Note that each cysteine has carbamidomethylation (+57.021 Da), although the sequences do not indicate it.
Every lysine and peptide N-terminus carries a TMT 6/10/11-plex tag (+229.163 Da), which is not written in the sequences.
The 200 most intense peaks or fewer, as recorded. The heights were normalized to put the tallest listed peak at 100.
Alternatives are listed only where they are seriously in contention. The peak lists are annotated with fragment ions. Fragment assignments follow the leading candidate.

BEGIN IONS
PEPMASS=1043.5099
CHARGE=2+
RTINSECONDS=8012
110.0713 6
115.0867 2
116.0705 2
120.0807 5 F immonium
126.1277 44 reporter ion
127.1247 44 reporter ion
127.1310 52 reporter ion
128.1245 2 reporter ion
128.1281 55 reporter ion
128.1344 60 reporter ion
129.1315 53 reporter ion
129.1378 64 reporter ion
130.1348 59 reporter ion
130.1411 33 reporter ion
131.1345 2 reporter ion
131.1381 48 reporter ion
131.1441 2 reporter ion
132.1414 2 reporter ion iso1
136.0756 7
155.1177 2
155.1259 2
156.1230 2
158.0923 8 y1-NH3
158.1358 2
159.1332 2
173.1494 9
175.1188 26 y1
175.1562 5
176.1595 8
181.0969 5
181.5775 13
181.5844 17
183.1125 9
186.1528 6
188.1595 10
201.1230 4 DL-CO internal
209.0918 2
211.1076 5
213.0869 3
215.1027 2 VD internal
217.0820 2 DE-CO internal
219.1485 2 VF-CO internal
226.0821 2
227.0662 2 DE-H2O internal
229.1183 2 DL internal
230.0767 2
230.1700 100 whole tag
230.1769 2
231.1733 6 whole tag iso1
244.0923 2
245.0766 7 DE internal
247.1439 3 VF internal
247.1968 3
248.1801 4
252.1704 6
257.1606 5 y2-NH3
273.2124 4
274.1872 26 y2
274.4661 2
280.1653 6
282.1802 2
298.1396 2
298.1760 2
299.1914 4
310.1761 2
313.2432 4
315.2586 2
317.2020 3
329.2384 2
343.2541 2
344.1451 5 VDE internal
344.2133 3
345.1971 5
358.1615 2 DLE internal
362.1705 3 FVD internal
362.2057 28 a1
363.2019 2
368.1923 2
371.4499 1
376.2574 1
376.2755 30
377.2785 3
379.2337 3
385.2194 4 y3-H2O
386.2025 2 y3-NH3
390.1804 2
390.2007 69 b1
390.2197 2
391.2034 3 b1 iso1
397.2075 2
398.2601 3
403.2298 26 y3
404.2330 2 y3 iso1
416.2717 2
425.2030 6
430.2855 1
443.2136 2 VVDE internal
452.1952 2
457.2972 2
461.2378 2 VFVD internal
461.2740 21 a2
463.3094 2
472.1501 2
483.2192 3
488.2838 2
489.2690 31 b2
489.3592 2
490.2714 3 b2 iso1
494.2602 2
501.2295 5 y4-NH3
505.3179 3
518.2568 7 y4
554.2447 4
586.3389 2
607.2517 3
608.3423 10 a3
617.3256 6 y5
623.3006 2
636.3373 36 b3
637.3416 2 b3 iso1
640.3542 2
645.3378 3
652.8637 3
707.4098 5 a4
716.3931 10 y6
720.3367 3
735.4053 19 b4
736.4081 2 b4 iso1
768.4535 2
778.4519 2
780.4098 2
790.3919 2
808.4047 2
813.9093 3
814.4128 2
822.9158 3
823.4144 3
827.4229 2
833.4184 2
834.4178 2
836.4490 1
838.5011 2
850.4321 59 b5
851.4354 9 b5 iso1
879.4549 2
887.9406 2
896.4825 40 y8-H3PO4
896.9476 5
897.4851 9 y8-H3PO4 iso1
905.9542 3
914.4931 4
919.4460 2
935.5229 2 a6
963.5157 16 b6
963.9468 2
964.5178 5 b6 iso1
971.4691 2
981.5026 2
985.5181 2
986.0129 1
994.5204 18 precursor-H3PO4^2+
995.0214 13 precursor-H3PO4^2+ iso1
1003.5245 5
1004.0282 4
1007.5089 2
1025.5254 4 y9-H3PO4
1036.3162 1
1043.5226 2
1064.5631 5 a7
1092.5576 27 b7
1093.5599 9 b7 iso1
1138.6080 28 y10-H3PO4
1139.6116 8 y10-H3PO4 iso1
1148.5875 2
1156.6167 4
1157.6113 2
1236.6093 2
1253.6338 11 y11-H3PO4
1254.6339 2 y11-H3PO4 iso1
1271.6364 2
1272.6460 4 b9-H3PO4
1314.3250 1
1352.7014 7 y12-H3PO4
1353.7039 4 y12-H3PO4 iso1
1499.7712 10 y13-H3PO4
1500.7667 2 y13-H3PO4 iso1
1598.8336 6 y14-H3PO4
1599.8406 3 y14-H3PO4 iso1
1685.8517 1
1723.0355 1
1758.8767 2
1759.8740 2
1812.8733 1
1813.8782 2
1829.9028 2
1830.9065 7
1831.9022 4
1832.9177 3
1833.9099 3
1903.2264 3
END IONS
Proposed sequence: CVFVDLEPT[Phospho]VVDEVR, confident, 99%
Mods: phosphorylation on T9 | Formula: C86[13C]4H146N20[15N]O31PS | Theoretical neutral mass: 2085.0056 Da | Mass error: -0.2 ppm | Cleavages seen: 13 of 14 | Order not shown by the fragments: P8-T9

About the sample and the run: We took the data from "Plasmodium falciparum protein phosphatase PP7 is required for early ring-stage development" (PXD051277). The sample was prepared from Plasmodium falciparum 3D7. Sample details: strain: 3D7 DiCre PP7-HA:loxP; material: schizonts (saponin-lysed parasite pellet); medium: RPMI 1640 with Albumax II in human erythrocytes; extract: SMOAC phosphopeptide enrichment, basic reversed-phase fractionation; tmt channels: vehicle (DMSO) vs rapamycin-induced PP7 disruption, 5 each; fraction: fraction 4. The protease here was trypsin. Acquisition details: instrument Orbitrap Eclipse, fragmentation HCD.